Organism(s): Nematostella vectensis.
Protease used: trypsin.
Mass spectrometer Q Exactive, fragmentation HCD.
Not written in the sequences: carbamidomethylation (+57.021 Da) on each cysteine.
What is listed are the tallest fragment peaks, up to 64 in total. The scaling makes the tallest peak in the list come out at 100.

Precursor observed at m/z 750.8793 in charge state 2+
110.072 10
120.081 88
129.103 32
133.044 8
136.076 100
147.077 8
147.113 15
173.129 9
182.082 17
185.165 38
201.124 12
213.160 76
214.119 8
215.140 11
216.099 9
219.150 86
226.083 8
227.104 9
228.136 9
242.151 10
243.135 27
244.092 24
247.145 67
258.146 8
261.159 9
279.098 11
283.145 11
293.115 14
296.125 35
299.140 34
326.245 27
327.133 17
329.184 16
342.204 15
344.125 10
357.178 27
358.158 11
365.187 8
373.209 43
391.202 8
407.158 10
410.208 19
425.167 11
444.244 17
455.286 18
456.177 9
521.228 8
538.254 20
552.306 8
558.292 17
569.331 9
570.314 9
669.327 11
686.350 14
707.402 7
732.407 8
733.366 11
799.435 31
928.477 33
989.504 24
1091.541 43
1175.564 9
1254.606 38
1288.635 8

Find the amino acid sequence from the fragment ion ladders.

At charge 2+, a precursor m/z of 750.8793 gives a neutral mass of 1499.744 Da.

y-ion series, C-terminus onward, starting at 19.018 (water plus a proton):
y1 147.113: +128.095 = K
y3 373.209: +226.096 = possibly E + P
y4 444.244: +71.035 = A
y5 558.292: +114.048 = N
y6 686.350: +128.058 = Q
y7 799.435: +113.085 = L/I
y8 928.477: +129.042 = E
y9 1091.541: +163.064 = Y
y10 1254.606: +163.065 = Y
Step from the final y ion to the whole peptide (MH+): 246.15 = possibly F + V

b ladder, starting at 1.007 for a proton, read from the N-terminus:
b2 247.145: +246.138 = possibly F + V
b3 410.208: +163.063 = Y

Sequence with mass gaps: (246.138 Da)YYELQNA(226.096 Da)K. I and L are not distinguished.

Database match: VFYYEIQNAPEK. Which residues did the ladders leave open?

The gap of 246.138 is VF, calculated 246.137.
The gap of 226.096 is PE, calculated 226.095.
Peptide mass: 1499.730 Da (calculated).

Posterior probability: 99%
Fragment matches:
- 120.081: immonium F
- 129.103: y1-H2O
- 136.076: immonium Y
- 147.113: y1
- 215.140: int(EI-CO)
- 219.150: a2
- 227.104: int(PE)
- 242.151: int(IQ)
- 243.135: int(EI)
- 247.145: b2
- 258.146: y2-H2O
- 293.115: int(YE)
- 299.140: int(YY-CO)
- 327.133: int(YY)
- 373.209: y3
- 410.208: b3
- 444.244: y4
- 456.177: int(YYE)
- 558.292: y5
- 669.327: y6-NH3
- 686.350: y6
- 799.435: y7
- 928.477: y8
- 1091.541: y9
- 1254.606: y10